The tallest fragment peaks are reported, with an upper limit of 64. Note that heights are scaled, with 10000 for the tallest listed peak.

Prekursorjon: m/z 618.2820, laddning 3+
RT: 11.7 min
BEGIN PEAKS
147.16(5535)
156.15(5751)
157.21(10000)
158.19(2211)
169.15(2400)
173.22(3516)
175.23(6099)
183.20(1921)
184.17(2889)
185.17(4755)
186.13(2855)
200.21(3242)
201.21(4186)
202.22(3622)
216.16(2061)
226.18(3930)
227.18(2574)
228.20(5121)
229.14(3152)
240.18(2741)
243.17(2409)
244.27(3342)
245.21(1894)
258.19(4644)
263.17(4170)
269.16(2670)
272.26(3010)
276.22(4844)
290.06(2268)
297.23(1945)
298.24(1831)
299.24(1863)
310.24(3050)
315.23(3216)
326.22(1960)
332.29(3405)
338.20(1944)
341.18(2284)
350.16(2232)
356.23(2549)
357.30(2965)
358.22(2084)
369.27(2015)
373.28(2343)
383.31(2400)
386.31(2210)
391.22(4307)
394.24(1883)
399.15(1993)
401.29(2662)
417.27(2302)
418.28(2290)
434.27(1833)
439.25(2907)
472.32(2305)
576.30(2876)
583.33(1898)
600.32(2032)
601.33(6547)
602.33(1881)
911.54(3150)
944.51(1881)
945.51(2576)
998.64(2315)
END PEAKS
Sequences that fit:
1. TRDFTVSAMHGDMEQK | 45%
2. DELNYESSSSNTSKYK as its M+1 isotope | 10%
The fragments do not clearly separate these candidates.
Labelled peaks for the leading candidate: 147.16 [y1], 240.18 [b2-H2O], 258.19 [b2], 356.23 [b3-NH3], 373.28 [b3]

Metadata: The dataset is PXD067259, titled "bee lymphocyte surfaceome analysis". Organism(s): Apis mellifera. Conditions of this sample: material: hemocytes; extract: cell-surface tryptic shaving peptides. Protease: trypsin. Run on Orbitrap Exploris 240, fragmented with HCD. Expect fragment mass errors of up to 0.5 m/z.